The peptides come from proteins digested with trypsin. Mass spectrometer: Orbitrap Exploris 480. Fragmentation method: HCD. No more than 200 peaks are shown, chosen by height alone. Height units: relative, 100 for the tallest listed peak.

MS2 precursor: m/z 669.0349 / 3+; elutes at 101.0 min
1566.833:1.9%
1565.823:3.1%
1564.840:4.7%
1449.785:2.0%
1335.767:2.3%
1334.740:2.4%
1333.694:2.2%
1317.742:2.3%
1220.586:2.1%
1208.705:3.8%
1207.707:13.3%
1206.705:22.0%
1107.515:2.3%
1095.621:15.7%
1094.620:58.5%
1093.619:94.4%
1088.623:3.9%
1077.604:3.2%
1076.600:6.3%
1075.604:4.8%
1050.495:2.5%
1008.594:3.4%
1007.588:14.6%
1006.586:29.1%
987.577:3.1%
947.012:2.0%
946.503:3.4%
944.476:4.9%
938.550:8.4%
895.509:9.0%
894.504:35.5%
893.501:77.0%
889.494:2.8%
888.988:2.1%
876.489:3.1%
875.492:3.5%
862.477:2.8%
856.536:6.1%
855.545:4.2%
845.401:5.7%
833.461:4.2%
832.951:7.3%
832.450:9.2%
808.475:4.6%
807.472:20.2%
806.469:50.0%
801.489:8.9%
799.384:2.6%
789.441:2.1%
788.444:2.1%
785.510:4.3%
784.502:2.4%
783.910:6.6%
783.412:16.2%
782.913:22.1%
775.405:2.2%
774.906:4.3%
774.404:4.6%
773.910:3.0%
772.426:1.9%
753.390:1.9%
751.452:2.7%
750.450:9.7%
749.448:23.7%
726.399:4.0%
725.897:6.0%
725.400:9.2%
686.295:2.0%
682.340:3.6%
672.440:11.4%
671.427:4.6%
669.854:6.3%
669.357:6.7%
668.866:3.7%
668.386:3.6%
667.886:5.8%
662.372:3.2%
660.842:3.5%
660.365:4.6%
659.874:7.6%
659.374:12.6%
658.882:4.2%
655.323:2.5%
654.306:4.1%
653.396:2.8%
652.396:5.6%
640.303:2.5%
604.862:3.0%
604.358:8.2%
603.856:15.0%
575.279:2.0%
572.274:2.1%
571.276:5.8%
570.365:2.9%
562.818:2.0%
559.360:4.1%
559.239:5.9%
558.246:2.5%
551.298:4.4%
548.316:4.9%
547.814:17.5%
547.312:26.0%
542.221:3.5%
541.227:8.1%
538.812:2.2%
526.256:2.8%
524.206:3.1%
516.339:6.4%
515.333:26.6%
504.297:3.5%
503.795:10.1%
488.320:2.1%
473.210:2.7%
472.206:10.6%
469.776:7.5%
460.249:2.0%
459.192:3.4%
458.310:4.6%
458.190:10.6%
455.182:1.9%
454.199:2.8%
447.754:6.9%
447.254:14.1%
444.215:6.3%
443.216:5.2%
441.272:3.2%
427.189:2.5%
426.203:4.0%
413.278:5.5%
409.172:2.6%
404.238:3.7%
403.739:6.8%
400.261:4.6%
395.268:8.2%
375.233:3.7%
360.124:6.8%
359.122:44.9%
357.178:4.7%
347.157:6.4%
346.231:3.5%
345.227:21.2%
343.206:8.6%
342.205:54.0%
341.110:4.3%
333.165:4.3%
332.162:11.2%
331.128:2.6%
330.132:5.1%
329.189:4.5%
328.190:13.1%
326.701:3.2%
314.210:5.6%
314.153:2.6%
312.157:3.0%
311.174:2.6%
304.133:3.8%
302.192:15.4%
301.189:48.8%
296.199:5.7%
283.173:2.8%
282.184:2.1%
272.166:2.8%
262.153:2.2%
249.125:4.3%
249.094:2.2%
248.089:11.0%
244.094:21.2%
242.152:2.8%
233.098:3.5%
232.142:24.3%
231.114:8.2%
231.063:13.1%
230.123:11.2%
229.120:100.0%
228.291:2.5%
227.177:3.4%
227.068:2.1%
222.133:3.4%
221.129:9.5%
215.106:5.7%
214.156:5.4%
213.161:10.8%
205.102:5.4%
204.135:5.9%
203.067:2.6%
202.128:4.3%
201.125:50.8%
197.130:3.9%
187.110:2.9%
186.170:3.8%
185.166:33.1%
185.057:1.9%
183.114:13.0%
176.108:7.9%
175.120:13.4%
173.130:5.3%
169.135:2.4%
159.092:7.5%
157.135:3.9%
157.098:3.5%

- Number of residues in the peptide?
  Residue count: 19.

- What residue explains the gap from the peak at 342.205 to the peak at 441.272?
  The two peaks differ by 99.067; this matches valine (V), residue mass 99.068.

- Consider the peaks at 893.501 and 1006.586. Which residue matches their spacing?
  The residue mass of leucine or isoleucine (L/I) is 113.084, which matches the gap of 113.085.

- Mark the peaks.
  175.12 y1 +R, 232.14 y2 +G, 345.23 y3 +I, 458.31 y4 +I, 515.33 y5 +G, 652.40 y6 +H, 326.70 y6^2, 749.45 y7 +P, 806.47 y8 +G, 403.74 y8^2, 893.50 y9 +S, 447.25 y9^2, 1006.59 y10 +L, 503.80 y10^2, 1093.62 y11 +S, 547.31 y11^2, 1206.71 y12 +I, 603.86 y12^2, 1449.79 y14 +DQ, 725.40 y14^2, 782.91 y15^2 +D, 832.45 y16^2 +V, 888.99 y17^2 +L, 946.50 y18^2 +D, 229.12 b2 +ID, 342.21 b3 +L, 441.27 b4 +V, 799.38 b7 +DDQ, 875.49 y9-H2O, 1075.60 y11-H2O, 1076.60 y11-NH3, 1317.74 y13-NH3, 658.88 y13-H2O^2, 659.37 y13-NH3^2, 773.91 y15-H2O^2, 201.13 a2, 314.21 a3, 413.28 a4, 185.17 int(LV-CO), 187.11 int(VD-CO), 203.07 int(DD-CO), 213.16 int(LV), 214.16 int(QI-CO), 215.11 int(VD), 227.18 int(II), 231.06 int(DD), 242.15 int(QI), 244.09 int(DQ), 328.19 int(DLV), 330.13 int(VDD), 357.18 int(DQI), 359.12 int(DDQ), 443.22 int(DLVD), 444.22 int(DQIS), 458.19 int(VDDQ), 472.21 int(DDQI), 186.17 int(LV-CO) iso1, 202.13 a2 iso1, 230.12 b2 iso1, 343.21 b3 iso1, 346.23 y3 iso1, 360.12 int(DDQ) iso1, 404.24 y8^2 iso1, 447.75 y9^2 iso1, 459.19 int(VDDQ) iso1, 473.21 int(DDQI) iso1, 504.30 y10^2 iso1, 516.34 y5 iso1, 547.81 y11^2 iso1, 548.32 y11^2 iso2, 604.36 y12^2 iso1, 604.86 y12^2 iso2, 653.40 y6 iso1, 659.87 y13-NH3^2 iso1, 725.90 y14^2 iso1, 726.40 y14^2 iso2, 750.45 y7 iso1, 751.45 y7 iso2, 783.41 y15^2 iso1, 783.91 y15^2 iso2, 807.47 y8 iso1, 808.48 y8 iso2, 832.95 y16^2 iso1, 876.49 y9-H2O iso1, 889.49 y17^2 iso1, 894.50 y9 iso1, 895.51 y9 iso2, 947.01 y18^2 iso1, 1007.59 y10 iso1, 1008.59 y10 iso2, 1077.60 y11-NH3 iso1, 1094.62 y11 iso1, 1095.62 y11 iso2, 1207.71 y12 iso1, 1208.71 y12 iso2

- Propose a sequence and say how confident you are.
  {"IDLVDDQISLSGPHGIIGR": 0.99}
Probable second peptide in the scan: FTTMAITGLVPGK, 2+, precursor 668.37. Ions: 204.14 y2, 249.13 b2, 301.19 y3, 400.26 y4, 570.37 y6, 784.50 y8